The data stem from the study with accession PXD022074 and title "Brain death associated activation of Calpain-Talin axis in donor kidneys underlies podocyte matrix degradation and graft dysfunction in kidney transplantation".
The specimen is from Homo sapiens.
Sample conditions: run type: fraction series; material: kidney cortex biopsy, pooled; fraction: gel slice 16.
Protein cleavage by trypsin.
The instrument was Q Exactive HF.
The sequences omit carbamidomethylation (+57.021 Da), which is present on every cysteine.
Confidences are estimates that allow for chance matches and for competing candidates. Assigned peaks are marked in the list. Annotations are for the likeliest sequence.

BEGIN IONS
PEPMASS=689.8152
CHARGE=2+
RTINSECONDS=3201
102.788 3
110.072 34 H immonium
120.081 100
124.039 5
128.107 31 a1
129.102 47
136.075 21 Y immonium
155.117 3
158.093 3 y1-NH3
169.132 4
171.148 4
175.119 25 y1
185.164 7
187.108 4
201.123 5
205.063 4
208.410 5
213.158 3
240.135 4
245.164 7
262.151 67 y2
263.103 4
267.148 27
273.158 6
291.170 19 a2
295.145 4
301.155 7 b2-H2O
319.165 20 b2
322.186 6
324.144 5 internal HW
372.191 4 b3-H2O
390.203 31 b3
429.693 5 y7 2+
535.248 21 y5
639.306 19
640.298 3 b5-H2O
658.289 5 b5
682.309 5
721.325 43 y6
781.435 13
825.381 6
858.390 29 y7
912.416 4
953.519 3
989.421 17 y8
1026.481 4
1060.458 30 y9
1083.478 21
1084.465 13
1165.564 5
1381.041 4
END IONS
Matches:
- [Acetyl]-IYAMHWGTDSR, probability 80%
- other, probability 20%
Measured neutral mass: 1377.616 Da